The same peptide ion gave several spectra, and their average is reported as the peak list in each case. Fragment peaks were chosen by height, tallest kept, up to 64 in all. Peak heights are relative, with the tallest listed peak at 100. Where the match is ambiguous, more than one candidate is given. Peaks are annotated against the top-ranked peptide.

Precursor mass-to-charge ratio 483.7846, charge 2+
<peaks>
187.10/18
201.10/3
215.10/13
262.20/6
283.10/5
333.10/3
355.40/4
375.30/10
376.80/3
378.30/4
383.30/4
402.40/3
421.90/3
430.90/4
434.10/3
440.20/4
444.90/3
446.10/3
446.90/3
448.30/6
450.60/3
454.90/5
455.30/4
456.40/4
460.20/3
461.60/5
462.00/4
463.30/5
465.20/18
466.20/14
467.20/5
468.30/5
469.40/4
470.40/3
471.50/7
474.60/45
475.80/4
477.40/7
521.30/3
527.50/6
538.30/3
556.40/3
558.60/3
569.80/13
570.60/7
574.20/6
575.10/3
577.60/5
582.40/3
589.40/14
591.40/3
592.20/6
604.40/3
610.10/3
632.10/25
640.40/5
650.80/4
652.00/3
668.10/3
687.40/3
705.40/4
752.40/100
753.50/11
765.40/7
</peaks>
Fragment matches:
mz,ion
262.20,y2
375.30,y3
589.40,y5
752.40,y6
215.10,b2
378.30,b3
705.40,b6
687.40,b6-H2O
187.10,a2
474.60,prec-H2O^2+
753.50,y6 13C
Sequence: TLYTLLSR [90%]
Theoretical neutral mass: 965.5546 Da; Explained intensity: 46%; Cleavages seen: 4 of 7; From protein: Mitosis inducer protein kinase cdr2 (cdr2, P87050); Residues: 317-324; Stretches of unproven order: T1-L2, T4-L5, S7-R8

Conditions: The sample comes from Schizosaccharomyces pombe. The data were collected using CID fragmentation. MS2 resolution: low (0.5 m/z tolerance).